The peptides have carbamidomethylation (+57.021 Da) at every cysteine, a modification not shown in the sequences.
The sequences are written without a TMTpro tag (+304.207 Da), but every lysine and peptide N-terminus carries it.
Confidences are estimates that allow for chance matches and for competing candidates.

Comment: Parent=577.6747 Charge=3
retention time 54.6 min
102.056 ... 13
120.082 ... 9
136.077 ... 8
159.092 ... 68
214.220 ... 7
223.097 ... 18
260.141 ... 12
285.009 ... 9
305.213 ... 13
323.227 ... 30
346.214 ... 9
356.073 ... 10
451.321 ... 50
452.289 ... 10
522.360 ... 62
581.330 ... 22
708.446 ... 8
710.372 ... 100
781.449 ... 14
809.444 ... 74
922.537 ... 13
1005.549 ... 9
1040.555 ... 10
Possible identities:
#1 FEEVLTWAK: 99%
PTMs: only the fixed ones; Chemical formula: C70[13C]14H129N13[15N]4O21; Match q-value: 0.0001; Protein match: Microtubule-actin cross-linking factor 1, isoforms 6/7 (Macf1, Q69ZZ9); Residues: 2776-2784; Protein's organism: Mus musculus; Neutral mass: 1730.002 Da
Fragment annotation:
451.321,y1
522.360,y2
708.446,y3
452.289,b1
581.330,b2
710.372,b3
809.444,b4
922.537,b5
346.214,y3-NH3(2+)
1005.549,b6-H2O
781.449,a4
102.056,Imm-E
120.082,Imm-F
159.092,Imm-W

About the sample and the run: The sample was prepared from Mus musculus. Sample details: material: medial prefrontal cortex. Peptides were generated by digestion with trypsin. Instrument: Orbitrap Fusion Lumos.